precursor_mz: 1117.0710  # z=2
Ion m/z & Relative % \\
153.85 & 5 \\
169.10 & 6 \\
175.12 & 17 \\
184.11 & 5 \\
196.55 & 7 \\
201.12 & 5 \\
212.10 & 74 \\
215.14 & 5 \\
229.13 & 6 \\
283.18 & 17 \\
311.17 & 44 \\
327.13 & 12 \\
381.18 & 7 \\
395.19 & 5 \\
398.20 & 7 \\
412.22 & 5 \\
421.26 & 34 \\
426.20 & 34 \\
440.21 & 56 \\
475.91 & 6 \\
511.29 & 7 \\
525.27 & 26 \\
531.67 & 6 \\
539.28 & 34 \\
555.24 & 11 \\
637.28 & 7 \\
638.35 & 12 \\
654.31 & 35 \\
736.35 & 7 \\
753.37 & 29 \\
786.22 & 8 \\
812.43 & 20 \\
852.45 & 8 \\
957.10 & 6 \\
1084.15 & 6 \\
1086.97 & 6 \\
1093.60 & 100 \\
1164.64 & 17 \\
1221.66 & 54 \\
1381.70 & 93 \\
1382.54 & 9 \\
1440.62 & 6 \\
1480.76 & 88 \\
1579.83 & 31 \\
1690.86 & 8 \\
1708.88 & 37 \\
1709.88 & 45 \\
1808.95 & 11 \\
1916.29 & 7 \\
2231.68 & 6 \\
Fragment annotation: 175.12 y1 +R | 421.26 y3 +FV | 812.43 y6 +YLD | 1093.60 y9 +PAI | 1164.64 y10 +A | 1221.66 y11 +G | 1381.70 y12 +C[Carbamidomethyl] | 1480.76 y13 +V | 1579.83 y14 +V | 1708.88 y15 +E | 426.20 b4 | 525.27 b5 +V | 654.31 b6 +E | 753.37 b7 +V | 852.45 b8 +V | 1690.86 y15-H2O | 637.28 b6-NH3 | 736.35 b7-NH3 | 398.20 a4 | 169.10 internal AP | 184.11 internal PN-CO | 212.10 internal PN | 311.17 internal PNV | 327.13 internal DPN | 440.21 internal PNVE | 539.28 internal PNVEV | 638.35 internal PNVEVV | 1709.88 y15 isotope
Best candidate: VDPNVEVVC[Carbamidomethyl]GAPAIYLDFVR (very strong)
PTMs: carbamidomethylation on C9
Share of listed intensity explained: 86%
Bond coverage: 11 of 19
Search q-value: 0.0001
Source protein: Triosephosphate isomerase (TPI1, A0A671Y7U2)
Location: 23-42
Species: Sparus aurata
Residues the ladder does not order: V1-N4, P12-I14, Y15-D17, F18-V19

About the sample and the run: Species: Sparus aurata. Liver proteins extracted in urea/thiourea/CHAPS, cleaned up, SP3 digestion with Trypsin/LysC; 500 ng peptides on nanoLC (50 cm C18 EASY-Spray) coupled to Q Exactive, positive-mode DDA top-10 HCD, label-free. Experimental condition: material: liver; trial: overcrowding; time: 54 days. Proteins were cut into peptides with trypsin. Measured on Q Exactive.